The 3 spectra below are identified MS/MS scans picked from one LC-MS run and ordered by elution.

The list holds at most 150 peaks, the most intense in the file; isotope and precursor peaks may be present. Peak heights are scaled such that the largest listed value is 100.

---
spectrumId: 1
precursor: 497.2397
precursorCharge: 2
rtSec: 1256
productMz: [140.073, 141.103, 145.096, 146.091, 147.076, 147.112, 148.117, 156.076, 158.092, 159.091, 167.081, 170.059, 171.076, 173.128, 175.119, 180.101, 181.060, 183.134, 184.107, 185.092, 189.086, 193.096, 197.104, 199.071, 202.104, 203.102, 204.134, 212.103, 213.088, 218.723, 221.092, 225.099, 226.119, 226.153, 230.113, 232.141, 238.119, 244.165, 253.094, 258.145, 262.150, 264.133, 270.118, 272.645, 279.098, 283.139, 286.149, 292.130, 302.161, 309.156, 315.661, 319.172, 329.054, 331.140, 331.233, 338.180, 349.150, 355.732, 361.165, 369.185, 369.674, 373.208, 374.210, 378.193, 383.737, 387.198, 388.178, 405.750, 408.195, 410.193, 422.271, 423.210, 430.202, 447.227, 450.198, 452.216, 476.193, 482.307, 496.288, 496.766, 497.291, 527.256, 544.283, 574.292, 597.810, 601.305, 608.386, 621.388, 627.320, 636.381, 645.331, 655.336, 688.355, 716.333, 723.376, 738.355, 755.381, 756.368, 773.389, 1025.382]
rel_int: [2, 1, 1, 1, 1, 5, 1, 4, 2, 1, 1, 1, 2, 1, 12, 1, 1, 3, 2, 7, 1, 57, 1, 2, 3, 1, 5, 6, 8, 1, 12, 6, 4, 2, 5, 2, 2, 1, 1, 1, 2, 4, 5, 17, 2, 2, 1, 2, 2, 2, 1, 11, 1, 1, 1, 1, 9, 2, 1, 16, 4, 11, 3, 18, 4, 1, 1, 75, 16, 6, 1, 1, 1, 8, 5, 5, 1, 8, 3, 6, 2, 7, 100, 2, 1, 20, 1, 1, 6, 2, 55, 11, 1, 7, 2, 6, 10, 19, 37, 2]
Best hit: GYQTPQGSR
Match confidence: very high
Fragment annotation:
m/z 158.09: y1-NH3
m/z 175.12: y1
m/z 193.10: a2
m/z 212.10: int QT-H2O
m/z 221.09: b2
m/z 226.12: int PQ
m/z 230.11: int QT
m/z 262.15: y2
m/z 264.13: y5-NH3++
m/z 272.65: y5++
m/z 283.14: int PQG
m/z 292.13: int YQ
m/z 319.17: y3
m/z 331.14: b3-H2O
m/z 349.15: b3
m/z 378.19: y7-H2O++
m/z 387.20: y7++
m/z 430.20: y4-NH3
m/z 447.23: y4
m/z 450.20: b4
m/z 527.26: y5-NH3
m/z 544.28: y5
m/z 627.32: y6-H2O
m/z 645.33: y6
m/z 755.38: y7-H2O
m/z 756.37: y7-NH3
m/z 773.39: y7

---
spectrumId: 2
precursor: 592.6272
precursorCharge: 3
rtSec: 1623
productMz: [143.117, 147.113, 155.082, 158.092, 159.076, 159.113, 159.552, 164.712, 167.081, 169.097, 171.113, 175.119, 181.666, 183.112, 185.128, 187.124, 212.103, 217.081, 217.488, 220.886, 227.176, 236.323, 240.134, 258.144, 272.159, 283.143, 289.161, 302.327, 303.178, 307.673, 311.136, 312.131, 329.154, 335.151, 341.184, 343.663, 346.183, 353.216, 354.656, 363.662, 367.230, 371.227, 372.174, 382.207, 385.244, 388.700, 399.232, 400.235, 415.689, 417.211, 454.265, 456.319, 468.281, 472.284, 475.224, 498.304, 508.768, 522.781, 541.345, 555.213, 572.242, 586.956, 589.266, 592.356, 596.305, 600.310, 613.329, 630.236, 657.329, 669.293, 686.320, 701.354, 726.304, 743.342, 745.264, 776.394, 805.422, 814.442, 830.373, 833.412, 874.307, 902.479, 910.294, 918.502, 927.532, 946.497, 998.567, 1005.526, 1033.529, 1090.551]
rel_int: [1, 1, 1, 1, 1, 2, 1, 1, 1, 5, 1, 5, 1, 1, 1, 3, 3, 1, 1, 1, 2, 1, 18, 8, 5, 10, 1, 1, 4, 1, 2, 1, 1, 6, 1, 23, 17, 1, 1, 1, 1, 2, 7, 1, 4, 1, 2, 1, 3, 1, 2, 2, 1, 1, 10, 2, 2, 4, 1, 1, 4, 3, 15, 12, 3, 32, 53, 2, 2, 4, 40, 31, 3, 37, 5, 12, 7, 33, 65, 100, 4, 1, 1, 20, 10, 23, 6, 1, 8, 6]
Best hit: RLEVDYGLSGPNEGNR
Match confidence: very high
Fragment annotation:
m/z 143.12: int GL-CO
m/z 155.08: int GP
m/z 158.09: y1-NH3
m/z 171.11: int GL
m/z 175.12: y1
m/z 212.10: int PN
m/z 240.13: int GLS-H2O
m/z 258.14: int GLS
m/z 289.16: y2
m/z 329.15: y3-NH3
m/z 335.15: y6-NH3++
m/z 343.66: y6++
m/z 346.18: y3
m/z 363.66: y7-NH3++
m/z 372.17: y7++
m/z 382.21: b3-NH3
m/z 388.70: b6++
m/z 399.23: b3
m/z 400.24: b3 13C
m/z 415.69: y8++
m/z 417.21: b7++
m/z 475.22: y4
m/z 498.30: b4
m/z 572.24: y5-NH3
m/z 586.96: p-NH3+++
m/z 589.27: y5
m/z 596.31: b5-NH3
m/z 613.33: b5
m/z 669.29: y6-NH3
m/z 686.32: y6
m/z 743.34: y7
m/z 776.39: b6
m/z 805.42: a7
m/z 830.37: y8
m/z 833.41: b7
m/z 918.50: a8
m/z 946.50: b8
m/z 1033.53: b9
m/z 1090.55: b10

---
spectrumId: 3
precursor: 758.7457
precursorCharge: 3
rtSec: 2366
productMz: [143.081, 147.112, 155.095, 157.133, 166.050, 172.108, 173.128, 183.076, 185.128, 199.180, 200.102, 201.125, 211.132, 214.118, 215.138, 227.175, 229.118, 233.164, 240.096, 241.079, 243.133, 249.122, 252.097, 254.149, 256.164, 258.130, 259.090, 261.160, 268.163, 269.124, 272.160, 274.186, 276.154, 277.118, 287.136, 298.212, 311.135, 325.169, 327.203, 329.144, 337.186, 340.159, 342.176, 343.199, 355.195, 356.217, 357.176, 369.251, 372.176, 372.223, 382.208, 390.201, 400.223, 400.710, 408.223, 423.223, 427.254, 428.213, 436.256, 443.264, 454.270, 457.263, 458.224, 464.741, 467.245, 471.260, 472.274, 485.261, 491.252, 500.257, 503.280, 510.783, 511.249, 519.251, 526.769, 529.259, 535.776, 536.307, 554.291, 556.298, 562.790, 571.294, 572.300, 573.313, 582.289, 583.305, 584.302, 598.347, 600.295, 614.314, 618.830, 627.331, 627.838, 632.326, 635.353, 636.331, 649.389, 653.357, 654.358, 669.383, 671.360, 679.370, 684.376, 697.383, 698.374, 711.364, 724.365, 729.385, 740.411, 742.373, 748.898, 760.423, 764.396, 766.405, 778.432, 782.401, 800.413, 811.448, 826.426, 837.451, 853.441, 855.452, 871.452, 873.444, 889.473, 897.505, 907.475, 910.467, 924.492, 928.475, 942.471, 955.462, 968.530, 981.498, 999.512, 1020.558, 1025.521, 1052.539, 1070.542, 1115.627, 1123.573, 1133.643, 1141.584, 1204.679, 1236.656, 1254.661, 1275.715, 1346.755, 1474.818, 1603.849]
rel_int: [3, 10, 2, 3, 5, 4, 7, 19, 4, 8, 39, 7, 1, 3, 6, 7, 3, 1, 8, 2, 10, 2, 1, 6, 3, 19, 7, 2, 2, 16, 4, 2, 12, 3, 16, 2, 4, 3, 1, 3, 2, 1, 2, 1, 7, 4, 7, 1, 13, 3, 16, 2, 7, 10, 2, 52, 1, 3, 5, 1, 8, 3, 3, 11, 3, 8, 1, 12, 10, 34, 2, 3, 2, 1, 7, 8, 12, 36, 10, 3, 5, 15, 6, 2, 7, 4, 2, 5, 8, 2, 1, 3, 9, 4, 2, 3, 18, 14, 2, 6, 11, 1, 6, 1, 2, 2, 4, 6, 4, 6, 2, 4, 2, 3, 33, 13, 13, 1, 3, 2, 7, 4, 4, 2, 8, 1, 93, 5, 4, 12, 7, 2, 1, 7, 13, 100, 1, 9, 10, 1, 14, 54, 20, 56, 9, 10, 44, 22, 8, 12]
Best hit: AQSIATVEQAAALIEELLFEK
Match confidence: very high
Fragment annotation:
m/z 143.08: int AA
m/z 147.11: y1
m/z 157.13: int IA-CO
m/z 172.11: a2
m/z 183.08: b2-NH3
m/z 185.13: int IA
m/z 199.18: int LI-CO
m/z 200.10: b2
m/z 214.12: int AAA
m/z 215.14: int IE-CO
m/z 227.18: int LI
m/z 229.12: int VE
m/z 233.16: int LF-CO
m/z 241.08: int EE-H2O
m/z 243.13: int IE
m/z 249.12: int FE-CO
m/z 254.15: int SIA-H2O
m/z 256.16: int AAL
m/z 259.09: int EE
m/z 261.16: int LF
m/z 269.12: b3-H2O
m/z 272.16: int SIA
m/z 276.15: y2
m/z 277.12: int FE
m/z 287.14: b3
m/z 298.21: int ALI
m/z 311.14: int EQA-H2O
m/z 327.20: int AAAL
m/z 329.14: int EQA
m/z 342.18: int QAAA
m/z 356.22: int LIE
m/z 357.18: int VEQ
m/z 369.25: int AALI
m/z 372.18: int IEE
m/z 372.22: a4
m/z 382.21: b4-H2O
m/z 390.20: int LFE
m/z 400.22: b4
m/z 423.22: y3
m/z 427.25: int ALIE
m/z 428.21: int VEQA
m/z 443.26: a5
m/z 458.22: int TVEQ
m/z 471.26: b5
m/z 485.26: int LIEE
m/z 510.78: y8++
m/z 536.31: y4
m/z 554.29: b6-H2O
m/z 649.39: y5
m/z 653.36: b7-H2O
m/z 654.36: b7-H2O 13C
m/z 760.42: y6-H2O
m/z 778.43: y6
m/z 782.40: b8-H2O
m/z 800.41: b8
m/z 889.47: y7-H2O
m/z 907.48: y7
m/z 910.47: b9-H2O
m/z 928.48: b9
m/z 981.50: b10-H2O
m/z 999.51: b10
m/z 1020.56: y8
m/z 1052.54: b11-H2O
m/z 1070.54: b11
m/z 1115.63: y9-H2O
m/z 1123.57: b12-H2O
m/z 1133.64: y9
m/z 1141.58: b12
m/z 1204.68: y10
m/z 1236.66: b13-H2O
m/z 1254.66: b13
m/z 1275.72: y11
m/z 1346.76: y12
m/z 1474.82: y13
m/z 1603.85: y14

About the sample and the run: Sample origin: Arabidopsis thaliana. The study maps the protein interaction landscape of the plant SnRK1 kinase complex in Arabidopsis. This part holds affinity purification–mass spectrometry runs of GSrhino-tagged SnRK1 subunits and interactors, expressed in cell cultures or seedlings, with some experiments using DSP cross-linking or digitonin. Proteolytic enzyme: trypsin.